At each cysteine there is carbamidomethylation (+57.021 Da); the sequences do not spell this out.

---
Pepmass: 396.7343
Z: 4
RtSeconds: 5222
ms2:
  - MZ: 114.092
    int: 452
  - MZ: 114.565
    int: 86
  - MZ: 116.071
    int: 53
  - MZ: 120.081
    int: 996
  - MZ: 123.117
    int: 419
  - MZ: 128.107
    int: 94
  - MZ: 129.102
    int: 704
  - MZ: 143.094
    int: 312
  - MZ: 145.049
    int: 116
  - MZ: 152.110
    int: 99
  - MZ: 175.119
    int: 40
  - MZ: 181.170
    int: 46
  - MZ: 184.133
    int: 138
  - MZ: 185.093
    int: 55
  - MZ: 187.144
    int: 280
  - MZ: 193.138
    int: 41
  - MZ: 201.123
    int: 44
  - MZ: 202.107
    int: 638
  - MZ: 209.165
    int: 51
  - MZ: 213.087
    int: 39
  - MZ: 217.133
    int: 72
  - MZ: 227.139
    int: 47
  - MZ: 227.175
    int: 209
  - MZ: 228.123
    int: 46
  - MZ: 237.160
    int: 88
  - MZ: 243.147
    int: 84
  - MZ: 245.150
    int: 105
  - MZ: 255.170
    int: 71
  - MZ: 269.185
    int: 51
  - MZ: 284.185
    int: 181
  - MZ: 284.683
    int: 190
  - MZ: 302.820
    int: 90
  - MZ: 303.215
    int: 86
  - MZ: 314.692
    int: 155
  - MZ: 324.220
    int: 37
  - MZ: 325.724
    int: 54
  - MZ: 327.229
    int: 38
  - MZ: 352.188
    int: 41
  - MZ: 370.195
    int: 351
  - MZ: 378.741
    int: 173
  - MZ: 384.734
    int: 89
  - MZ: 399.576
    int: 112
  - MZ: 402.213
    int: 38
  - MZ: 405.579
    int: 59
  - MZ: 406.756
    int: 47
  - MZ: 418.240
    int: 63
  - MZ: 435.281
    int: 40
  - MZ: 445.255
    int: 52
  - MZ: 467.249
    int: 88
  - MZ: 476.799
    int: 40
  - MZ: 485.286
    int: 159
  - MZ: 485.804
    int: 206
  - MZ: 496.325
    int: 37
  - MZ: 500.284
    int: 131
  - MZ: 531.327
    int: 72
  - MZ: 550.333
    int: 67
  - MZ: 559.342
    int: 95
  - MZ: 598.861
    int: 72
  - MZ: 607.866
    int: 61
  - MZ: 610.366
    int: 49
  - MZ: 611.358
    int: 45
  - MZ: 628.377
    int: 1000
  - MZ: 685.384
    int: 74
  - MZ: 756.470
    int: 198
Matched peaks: 303.22 (y_2); 152.11 (y_2++); 418.24 (y_3); 531.33 (y_4); 628.38 (y_5); 314.69 (y_5++); 756.47 (y_6); 378.74 (y_6++); 435.28 (y_7++); 485.80 (y_8++); 559.34 (y_9++); 607.87 (y_10++); 405.58 (y_10+++); 255.17 (b_2); 370.20 (b_3); 467.25 (b_4); 129.10 (y_1-H2O); 610.37 (y_5-H2O); 476.80 (y_8-H2O++); 550.33 (y_9-H2O++); 598.86 (y_10-H2O++); 237.16 (b_2-H2O); 352.19 (b_3-H2O); 114.09 (a_1); 227.18 (a_2); 185.09 (internal DP-CO); 213.09 (internal DP); 120.08 (immonium F)
Rank 1: (ac)-VLDPFTIKPLDRK
Match confidence: fairly high, 85%
Other candidates: something unlisted (very low, 15%)
Calculated mass: 1582.9083 Da | Mass error: -0.1 ppm | Explained intensity: 58% | Bonds covered: 10 of 12 | Source protein: Transketolase (Tkt, P40142) | Taxon: Mus musculus | Observed mass: 1582.908 Da

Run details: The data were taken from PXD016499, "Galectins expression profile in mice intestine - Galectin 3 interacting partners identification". Sample origin: Mus musculus. Conditions of this sample: strain: C57BL/6; material: jejunum enterocytes. Protein cleavage by trypsin. Note that fragmentation was by HCD.